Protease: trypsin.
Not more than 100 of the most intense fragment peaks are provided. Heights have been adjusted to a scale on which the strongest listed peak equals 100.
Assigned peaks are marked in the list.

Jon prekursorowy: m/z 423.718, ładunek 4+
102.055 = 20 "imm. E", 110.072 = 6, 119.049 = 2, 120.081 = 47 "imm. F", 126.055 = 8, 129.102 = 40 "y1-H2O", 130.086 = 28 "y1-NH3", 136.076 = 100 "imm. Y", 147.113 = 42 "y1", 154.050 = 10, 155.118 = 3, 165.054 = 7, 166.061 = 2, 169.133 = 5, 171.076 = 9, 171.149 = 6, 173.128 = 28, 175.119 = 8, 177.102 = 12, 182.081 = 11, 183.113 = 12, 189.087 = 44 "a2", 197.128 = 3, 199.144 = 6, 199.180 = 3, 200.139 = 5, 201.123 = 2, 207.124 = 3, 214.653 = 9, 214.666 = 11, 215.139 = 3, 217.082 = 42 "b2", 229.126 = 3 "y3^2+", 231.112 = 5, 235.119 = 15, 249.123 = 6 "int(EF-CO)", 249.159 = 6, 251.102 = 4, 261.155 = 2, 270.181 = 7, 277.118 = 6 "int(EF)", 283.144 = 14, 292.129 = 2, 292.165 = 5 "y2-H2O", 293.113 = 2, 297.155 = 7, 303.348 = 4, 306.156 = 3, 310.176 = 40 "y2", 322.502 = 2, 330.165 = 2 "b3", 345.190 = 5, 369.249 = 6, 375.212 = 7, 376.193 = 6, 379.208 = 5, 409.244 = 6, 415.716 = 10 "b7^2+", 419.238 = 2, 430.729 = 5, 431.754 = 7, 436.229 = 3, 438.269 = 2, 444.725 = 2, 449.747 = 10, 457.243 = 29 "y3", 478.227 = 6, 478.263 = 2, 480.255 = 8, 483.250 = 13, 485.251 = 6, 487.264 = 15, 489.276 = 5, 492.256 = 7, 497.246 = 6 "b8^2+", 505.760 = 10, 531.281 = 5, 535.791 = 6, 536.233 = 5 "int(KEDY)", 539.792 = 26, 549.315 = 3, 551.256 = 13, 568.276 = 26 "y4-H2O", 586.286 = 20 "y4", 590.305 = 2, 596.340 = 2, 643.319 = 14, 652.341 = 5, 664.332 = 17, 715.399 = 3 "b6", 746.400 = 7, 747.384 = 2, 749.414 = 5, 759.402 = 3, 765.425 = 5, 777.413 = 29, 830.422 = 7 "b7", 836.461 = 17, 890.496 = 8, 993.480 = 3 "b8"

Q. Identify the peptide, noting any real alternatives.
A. SELKKEDYLEFYK
Chance of being right: 99%
Other candidates: none in contention

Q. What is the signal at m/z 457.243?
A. At m/z 457.243: y3, corresponding to the last 3 residues (FYK), charge 1+.

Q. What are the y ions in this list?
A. y1, y2, y3 and y4.